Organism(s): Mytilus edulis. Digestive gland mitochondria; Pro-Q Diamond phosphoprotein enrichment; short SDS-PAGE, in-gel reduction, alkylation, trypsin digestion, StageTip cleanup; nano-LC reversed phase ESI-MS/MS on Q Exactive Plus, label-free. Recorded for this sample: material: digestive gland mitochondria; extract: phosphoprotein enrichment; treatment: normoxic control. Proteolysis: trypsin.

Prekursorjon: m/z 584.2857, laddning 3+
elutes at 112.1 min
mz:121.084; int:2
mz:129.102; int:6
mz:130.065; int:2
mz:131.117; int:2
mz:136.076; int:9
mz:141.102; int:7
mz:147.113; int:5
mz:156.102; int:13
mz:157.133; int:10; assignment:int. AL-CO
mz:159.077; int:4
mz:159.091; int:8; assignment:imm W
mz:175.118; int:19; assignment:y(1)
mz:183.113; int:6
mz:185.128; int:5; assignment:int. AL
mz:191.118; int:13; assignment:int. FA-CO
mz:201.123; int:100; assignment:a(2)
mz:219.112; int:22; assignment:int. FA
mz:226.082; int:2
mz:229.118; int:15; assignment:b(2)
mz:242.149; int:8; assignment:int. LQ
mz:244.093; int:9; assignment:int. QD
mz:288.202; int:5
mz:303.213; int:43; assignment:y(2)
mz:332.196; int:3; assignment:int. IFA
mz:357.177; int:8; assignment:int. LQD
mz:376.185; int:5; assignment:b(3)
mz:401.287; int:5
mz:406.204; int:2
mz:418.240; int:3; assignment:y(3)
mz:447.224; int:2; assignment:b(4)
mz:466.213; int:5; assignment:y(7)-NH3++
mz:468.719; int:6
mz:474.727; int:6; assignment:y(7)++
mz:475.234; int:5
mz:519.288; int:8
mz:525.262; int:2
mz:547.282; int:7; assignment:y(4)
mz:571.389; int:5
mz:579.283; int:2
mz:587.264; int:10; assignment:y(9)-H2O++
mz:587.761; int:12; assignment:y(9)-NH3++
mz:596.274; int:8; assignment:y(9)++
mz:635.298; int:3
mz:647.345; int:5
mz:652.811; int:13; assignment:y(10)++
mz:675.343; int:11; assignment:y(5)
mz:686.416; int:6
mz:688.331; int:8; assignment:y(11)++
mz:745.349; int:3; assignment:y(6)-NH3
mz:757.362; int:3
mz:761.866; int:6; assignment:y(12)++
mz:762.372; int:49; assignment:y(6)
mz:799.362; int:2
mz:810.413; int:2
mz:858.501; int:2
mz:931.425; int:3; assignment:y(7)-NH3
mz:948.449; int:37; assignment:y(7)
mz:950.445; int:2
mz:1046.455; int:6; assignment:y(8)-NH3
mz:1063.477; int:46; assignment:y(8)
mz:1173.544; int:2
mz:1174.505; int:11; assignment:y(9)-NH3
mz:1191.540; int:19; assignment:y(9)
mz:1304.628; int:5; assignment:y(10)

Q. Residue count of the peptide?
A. Its length is 14 residues.

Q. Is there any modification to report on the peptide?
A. No, there is none to report.

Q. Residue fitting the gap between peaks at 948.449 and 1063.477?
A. gap=115.028; residue=aspartate (D); residue mass=115.027

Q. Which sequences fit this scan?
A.
- DIFALQDWSQEDKR [near certain, 99%]
Likely also present: DVHNIYGHLVQQATADGLILR, charge 4, m/z 584.07; its peaks: 288.202: y(2) | 401.287: y(3) | 571.389: y(5) | 579.283: b(5) | 686.416: y(6) | 858.501: y(8)